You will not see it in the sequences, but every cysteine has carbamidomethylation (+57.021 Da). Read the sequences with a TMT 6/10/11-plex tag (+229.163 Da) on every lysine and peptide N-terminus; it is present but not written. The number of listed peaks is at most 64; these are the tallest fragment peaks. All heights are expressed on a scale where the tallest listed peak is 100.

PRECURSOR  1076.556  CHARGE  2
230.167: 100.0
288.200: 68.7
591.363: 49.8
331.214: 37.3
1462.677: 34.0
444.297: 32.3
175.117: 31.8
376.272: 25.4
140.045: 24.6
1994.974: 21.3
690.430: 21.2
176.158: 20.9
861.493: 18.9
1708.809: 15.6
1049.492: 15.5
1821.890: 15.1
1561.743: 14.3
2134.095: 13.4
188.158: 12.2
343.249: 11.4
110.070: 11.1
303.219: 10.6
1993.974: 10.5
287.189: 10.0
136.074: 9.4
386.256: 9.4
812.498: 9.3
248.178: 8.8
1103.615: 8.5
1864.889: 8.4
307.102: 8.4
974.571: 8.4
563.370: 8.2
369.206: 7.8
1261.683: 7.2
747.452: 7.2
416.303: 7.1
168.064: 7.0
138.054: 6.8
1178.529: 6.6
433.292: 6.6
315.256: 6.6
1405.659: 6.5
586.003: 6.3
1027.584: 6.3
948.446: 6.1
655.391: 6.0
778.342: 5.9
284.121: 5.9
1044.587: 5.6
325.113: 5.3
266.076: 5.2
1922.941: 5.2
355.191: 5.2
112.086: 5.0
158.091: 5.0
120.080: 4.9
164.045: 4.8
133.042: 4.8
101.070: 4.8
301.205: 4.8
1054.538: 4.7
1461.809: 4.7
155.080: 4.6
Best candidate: TLFVGNLETGISCQDLR, probability 90%
Bonds covered: 14 of 16; Species: Nematostella vectensis; Residues the ladder does not order: C13-D15
Fragment ions: 175.12 is y1, 288.20 is y2, 778.34 is y6, 948.45 is y8, 1049.49 is y9, 1178.53 is y10, 1405.66 is y12, 1462.68 is y13, 1561.74 is y14, 1708.81 is y15, 1821.89 is y16, 331.21 is b1, 444.30 is b2, 591.36 is b3, 690.43 is b4, 747.45 is b5, 861.49 is b6, 974.57 is b7, 1103.62 is b8, 1261.68 is b10, 1461.81 is b12, 158.09 is y1-NH3, 303.22 is a1, 416.30 is a2, 563.37 is a3, 101.07 is imm. Q, 112.09 is imm. R-NH3, 120.08 is imm. F, 133.04 is imm. C(cam), 230.17 is intact tag

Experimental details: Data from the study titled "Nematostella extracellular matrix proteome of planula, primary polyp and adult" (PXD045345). The sample was taken from Nematostella vectensis. The protein sample was treated with trypsin for digestion. For these measurements the instrument was Q Exactive.